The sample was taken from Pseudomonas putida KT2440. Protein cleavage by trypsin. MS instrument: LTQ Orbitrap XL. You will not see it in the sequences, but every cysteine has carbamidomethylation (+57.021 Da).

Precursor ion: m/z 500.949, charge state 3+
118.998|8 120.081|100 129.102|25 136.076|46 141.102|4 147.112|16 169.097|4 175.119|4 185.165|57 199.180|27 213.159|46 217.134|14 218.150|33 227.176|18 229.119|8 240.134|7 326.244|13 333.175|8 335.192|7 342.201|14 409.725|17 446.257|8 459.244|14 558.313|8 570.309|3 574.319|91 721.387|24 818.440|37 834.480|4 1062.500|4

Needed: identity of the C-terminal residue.
Lysine, written K.

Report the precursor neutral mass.
Taking the proton mass 1.00728 off the m/z and then multiplying by 3 gives 1499.825 Da.

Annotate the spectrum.
| m/z | ion |
|---|---|
| 120.08 | immonium F |
| 129.10 | y1-H2O |
| 147.11 | y1 |
| 185.17 | a2 |
| 199.18 | internal LL-CO |
| 213.16 | b2 |
| 218.15 | y2 |
| 227.18 | internal LL |
| 229.12 | internal LD |
| 326.24 | b3 |
| 333.18 | y3 |
| 342.20 | internal LLD |
| 409.73 | y8^2 |
| 446.26 | y4 |
| 574.32 | y6 |
| 721.39 | y7 |
| 818.44 | y8 |
| 1062.50 | y10 |

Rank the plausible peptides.
#1 VLLLDEPFGALDAK (99%)

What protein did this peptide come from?
Sulfate/thiosulfate import ATP-binding protein CysA (cysA, Q88CL2), residues 157 to 170.

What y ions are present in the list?
y1, y2, y3, y4, y6, y7, y8 and y10.

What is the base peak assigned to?
That's immonium F at m/z 120.081, in other words the immonium ion of phenylalanine.